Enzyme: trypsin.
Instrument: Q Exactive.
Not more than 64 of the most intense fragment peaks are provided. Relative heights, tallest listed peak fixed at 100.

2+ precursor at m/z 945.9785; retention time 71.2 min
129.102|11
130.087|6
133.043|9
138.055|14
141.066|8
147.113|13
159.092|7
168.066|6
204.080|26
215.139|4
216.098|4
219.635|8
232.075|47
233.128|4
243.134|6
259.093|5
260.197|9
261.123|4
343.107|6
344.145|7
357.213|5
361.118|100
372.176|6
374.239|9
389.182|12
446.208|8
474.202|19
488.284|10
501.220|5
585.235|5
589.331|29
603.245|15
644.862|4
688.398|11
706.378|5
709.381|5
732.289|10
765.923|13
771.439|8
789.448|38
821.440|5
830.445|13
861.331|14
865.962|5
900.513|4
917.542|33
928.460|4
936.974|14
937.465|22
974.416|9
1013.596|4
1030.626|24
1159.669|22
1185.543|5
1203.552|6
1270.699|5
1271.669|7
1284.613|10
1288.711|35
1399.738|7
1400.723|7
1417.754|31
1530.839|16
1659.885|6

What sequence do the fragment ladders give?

Neutral precursor mass: 1889.942 Da, from m/z 945.9785 at charge 2+.

y ions read from the C-terminal end; the starting point is water plus a proton (19.018):
y1 147.113: +128.095 = K
y2 260.197: +113.084 = L/I
y3 374.239: +114.042 = N
y4 488.284: +114.045 = N
y5 589.331: +101.047 = T
y6 688.398: +99.067 = V
y7 789.448: +101.050 = T
y8 917.542: +128.094 = K
y9 1030.626: +113.084 = L/I
y10 1159.669: +129.043 = E
y11 1288.711: +129.042 = E
y12 1417.754: +129.043 = E
y13 1530.839: +113.085 = L/I
y14 1659.885: +129.046 = E
End of the y ladder to MH+: 231.06 = a mass that would fit A + C(+57.02)

b series (read from the N-terminus; start 1.007, a proton):
b2 232.075: +231.068 = a mass that would fit A + C(+57.02)
b3 361.118: +129.043 = E
b4 474.202: +113.084 = L/I
b5 603.245: +129.043 = E
b6 732.289: +129.044 = E
b7 861.331: +129.042 = E
b8 974.416: +113.085 = L/I
b10 1203.552: +229.136 = a mass that would fit K + T

Reading, N- to C-terminus: [231.068]ELEEELKTVTNNLK (unresolved stretches are given as masses). Read L as L or I.

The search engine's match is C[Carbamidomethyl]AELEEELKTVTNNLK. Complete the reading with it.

231.068 Da is C[Carbamidomethyl]A, whose residues add up to 231.068.
The peptide's calculated mass is 1889.940 Da.

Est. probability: 0.99
Identified fragments: 129.102 [y1-18], 130.087 [y1-17], 133.043 [a1], 147.113 [y1], 204.080 [a2], 215.139 [internal EL-28], 216.098 [internal TN], 232.075 [b2], 243.134 [internal EL], 259.093 [internal EE], 260.197 [y2], 343.107 [b3-18], 357.213 [y3-17], 361.118 [b3], 372.176 [internal ELE], 374.239 [y3], 446.208 [a4], 474.202 [b4], 488.284 [y4], 501.220 [internal ELEE], 585.235 [b5-18], 589.331 [y5], 603.245 [b5], 644.862 [y11^2+], 688.398 [y6], 709.381 [y12^2+], 732.289 [b6], 765.923 [y13^2+], 771.439 [y7-18], 789.448 [y7], 821.440 [y14-18^2+], 830.445 [y14^2+], 861.331 [b7], 865.962 [y15^2+], 900.513 [y8-17], 917.542 [y8], 936.974 [precursor-18^2+], 937.465 [precursor-17^2+], 974.416 [b8], 1013.596 [y9-17], 1030.626 [y9], 1159.669 [y10], 1185.543 [b10-18], 1203.552 [b10], 1270.699 [y11-18], 1284.613 [b11-18], 1288.711 [y11], 1399.738 [y12-18], 1400.723 [y12-17], 1417.754 [y12], 1530.839 [y13], 1659.885 [y14]